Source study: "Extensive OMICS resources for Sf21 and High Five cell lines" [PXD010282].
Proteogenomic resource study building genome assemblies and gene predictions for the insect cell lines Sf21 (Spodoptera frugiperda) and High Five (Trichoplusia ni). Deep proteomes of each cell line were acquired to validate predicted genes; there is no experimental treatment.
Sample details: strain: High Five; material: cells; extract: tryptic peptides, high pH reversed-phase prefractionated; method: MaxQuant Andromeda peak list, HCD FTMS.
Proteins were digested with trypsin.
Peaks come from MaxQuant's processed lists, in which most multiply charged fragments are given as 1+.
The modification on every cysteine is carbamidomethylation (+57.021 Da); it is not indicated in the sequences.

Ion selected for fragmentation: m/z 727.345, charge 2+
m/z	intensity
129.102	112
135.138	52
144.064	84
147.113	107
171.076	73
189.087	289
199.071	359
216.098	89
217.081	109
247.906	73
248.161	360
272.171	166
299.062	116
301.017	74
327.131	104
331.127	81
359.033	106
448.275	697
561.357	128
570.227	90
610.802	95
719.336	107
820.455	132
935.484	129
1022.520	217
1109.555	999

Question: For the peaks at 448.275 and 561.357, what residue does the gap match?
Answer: The interval measures 113.082 and matches leucine or isoleucine (L/I), residue mass 113.084.

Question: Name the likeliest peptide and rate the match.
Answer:
* DTQSSDCVISITK: 99%

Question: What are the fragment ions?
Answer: 129.102 = y1-H2O, 147.113 = y1, 189.087 = a2, 199.071 = b2-H2O, 216.098 = int QS, 217.081 = b2, 248.161 = y2, 327.131 = b3-H2O, 448.275 = y4, 561.357 = y5, 610.802 = y11-NH3 2+, 820.455 = y7, 935.484 = y8, 1022.520 = y9, 1109.555 = y10

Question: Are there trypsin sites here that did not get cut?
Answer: Count: 0.

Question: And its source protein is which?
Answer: C-type lectin domain-containing protein 180-like isoform X1 (LOC113494897, A0A7E5VLP3, Trichoplusia ni), residues 98 to 110.